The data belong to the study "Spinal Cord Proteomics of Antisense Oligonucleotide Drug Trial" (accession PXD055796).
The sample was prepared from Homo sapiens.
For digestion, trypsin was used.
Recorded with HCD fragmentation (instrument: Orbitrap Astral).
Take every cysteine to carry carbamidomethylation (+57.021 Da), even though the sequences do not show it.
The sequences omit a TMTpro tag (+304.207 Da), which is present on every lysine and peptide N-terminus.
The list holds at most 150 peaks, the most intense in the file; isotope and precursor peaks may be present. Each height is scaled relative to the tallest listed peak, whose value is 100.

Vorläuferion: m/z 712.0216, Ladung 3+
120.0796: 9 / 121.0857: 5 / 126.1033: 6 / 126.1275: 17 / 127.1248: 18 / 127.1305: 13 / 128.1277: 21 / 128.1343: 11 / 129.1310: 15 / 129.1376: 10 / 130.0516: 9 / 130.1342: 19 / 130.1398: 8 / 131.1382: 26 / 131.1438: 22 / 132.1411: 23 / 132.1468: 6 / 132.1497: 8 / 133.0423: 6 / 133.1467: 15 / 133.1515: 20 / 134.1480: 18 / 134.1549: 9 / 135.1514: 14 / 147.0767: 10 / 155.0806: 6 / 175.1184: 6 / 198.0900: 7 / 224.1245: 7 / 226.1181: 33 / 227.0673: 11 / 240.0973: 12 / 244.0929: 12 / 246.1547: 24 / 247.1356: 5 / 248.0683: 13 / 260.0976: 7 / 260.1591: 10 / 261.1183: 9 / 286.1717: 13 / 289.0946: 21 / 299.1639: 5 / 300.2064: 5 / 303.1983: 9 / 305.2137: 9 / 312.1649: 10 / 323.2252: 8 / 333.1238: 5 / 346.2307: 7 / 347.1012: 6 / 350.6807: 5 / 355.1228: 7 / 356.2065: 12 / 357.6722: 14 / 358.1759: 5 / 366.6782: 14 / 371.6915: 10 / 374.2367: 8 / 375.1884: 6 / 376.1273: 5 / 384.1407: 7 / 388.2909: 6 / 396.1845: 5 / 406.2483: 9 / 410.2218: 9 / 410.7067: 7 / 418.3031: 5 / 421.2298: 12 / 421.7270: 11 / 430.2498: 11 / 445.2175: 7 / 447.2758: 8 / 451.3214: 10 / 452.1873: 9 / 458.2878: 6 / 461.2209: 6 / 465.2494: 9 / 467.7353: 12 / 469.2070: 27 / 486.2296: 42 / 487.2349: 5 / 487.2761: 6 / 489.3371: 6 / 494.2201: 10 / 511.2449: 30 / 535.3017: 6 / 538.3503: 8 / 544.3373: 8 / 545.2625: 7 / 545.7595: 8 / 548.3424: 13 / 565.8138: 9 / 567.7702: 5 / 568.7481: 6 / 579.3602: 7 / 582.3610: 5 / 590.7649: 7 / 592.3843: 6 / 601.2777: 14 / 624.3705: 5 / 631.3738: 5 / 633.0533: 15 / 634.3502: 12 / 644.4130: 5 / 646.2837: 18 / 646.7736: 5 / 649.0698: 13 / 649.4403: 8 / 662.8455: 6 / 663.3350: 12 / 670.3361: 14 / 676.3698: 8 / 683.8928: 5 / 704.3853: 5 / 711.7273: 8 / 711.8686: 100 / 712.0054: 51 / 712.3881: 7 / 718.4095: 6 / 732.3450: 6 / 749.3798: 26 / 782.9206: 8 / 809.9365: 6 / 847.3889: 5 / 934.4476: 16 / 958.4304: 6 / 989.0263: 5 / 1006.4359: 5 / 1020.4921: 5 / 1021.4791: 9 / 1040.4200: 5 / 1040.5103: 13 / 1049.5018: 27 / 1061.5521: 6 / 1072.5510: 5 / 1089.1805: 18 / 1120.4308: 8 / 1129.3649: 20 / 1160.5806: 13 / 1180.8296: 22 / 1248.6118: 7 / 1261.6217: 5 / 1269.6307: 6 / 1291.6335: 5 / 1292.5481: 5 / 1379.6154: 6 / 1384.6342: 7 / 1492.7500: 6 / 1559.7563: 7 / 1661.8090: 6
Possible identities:
* NTNDANSCQIIIPQNQ | fairly high, 85%
Mods: only the fixed ones
Elemental formula: C81[13C]7H145N25[15N]2O32S
Calculated mass: 2133.0445 Da
Mass error: -0.7 ppm
Backbone bonds with an ion: 7 of 15
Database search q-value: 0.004
Measured neutral mass: 2133.043 Da
Residues the ladder does not order: N1-N3, A5-N6, C8-I12, P13-Q14
Interpreted peaks: 486.23 (y4), 469.21 (y4-NH3), 131.14 (tag reporter), 749.38 (b4), 132.14 (tag reporter), 131.14 (tag reporter), 128.13 (tag reporter), 133.15 (tag reporter), 130.13 (tag reporter), 134.15 (tag reporter), 127.12 (tag reporter), 126.13 (tag reporter), 934.45 (b6), 129.13 (tag reporter), 133.15 (tag reporter), 135.15 (tag reporter), 127.13 (tag reporter), 634.35 (b3), 244.09 (y2-NH3), 128.13 (tag reporter), 129.14 (tag reporter), 147.08 (y1), 134.15 (tag reporter), 305.21 (whole tag), 1021.48 (b7), 261.12 (y2), 132.15 (tag reporter), 130.14 (tag reporter), 732.35 (b4-NH3), 133.04 (imm(C(cam))), 132.15 (tag reporter), 1292.55 (b9-NH3), 487.23 (y4 M+1)